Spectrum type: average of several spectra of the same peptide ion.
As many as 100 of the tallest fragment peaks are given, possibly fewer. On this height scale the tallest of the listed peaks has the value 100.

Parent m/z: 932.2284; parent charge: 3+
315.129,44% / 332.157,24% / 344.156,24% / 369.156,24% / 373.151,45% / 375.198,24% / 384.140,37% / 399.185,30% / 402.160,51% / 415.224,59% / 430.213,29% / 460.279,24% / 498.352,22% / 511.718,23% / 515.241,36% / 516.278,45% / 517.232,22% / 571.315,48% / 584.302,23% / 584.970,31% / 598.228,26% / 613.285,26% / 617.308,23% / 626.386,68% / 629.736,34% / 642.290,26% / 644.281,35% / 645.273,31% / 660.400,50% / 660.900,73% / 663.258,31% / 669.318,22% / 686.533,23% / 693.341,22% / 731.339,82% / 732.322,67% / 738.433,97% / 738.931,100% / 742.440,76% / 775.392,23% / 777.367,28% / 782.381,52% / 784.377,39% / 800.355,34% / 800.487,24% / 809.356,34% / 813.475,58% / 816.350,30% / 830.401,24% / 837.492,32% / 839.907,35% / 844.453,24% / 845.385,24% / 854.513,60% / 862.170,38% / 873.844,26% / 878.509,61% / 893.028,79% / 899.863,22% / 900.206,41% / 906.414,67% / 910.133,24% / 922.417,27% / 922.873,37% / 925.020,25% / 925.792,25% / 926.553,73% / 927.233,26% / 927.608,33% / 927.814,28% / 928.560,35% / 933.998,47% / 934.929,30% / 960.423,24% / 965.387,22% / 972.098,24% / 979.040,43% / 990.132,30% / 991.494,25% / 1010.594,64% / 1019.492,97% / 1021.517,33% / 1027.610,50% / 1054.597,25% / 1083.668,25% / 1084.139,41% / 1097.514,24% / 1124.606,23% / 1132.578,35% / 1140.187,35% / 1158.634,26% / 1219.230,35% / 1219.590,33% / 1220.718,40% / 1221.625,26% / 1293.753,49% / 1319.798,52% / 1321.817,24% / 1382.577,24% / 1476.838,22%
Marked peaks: 626.39 = y5 | 854.51 = y7 | 1010.59 = y9 | 1319.80 = y12 | 660.40 = y12++ | 878.51 = y16++ | 1083.67 = y20++ | 1140.19 = y21++ | 1219.23 = y23++ | 862.17 = y24+++ | 899.86 = y25+++ | 415.22 = b4 | 516.28 = b5 | 742.44 = b7 | 813.48 = b8 | 926.55 = b9 | 738.43 = b14++ | 893.03 = b17++ | 1027.61 = b20++ | 837.49 = y7-NH3 | 660.90 = y12++ isotope | 738.93 = b14++ isotope | 900.21 = y25+++ isotope
Interpretation: PLFGTLIALLHNGKPVIGVIDQPILR
Confidence: very strong
Alternative assignments: none
Monoisotopic mass: 2793.6633 Da
Bond coverage: 15 of 25

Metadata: Organism: Zea mays. Dissociation method: CID.